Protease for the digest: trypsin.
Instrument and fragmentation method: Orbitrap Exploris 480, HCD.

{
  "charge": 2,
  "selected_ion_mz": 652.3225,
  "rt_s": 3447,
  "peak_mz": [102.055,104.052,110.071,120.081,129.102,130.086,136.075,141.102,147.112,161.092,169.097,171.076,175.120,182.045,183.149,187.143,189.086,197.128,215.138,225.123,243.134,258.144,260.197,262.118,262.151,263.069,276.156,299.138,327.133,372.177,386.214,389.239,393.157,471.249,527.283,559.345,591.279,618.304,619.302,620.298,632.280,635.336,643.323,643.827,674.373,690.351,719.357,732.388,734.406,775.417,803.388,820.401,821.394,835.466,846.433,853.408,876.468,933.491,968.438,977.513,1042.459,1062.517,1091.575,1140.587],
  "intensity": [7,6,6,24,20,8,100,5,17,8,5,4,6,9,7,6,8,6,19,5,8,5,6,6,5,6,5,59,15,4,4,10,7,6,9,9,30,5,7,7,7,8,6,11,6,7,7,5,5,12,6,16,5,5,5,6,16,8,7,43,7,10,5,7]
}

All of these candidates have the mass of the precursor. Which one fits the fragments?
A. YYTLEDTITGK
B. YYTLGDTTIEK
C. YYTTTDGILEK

YYTTTDGILEK, choice C. b and y ion matches: 5 for A, 7 for B and 10 for C.

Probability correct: 99%
What each peak is:
* 147.112 = y1
* 276.156 = y2
* 389.239 = y3
* 559.345 = y5
* 674.373 = y6
* 775.417 = y7
* 876.468 = y8
* 977.513 = y9
* 1140.587 = y10
* 327.133 = b2
* 129.102 = y1-18
* 130.086 = y1-17
* 258.144 = y2-18
* 299.138 = a2
* 643.323 = prec-18^2
* 215.138 = internal-LE-28
* 225.123 = internal-LE-18
* 243.134 = internal-LE
* 102.055 = imm(E)
* 136.075 = imm(Y)
Likely interfering peptide: TSFDYVPEM(ox)AK, 2+, precursor 652.29. Ions: b2 189.086, y5 591.279, y6 690.351, y7 853.408, y8 968.438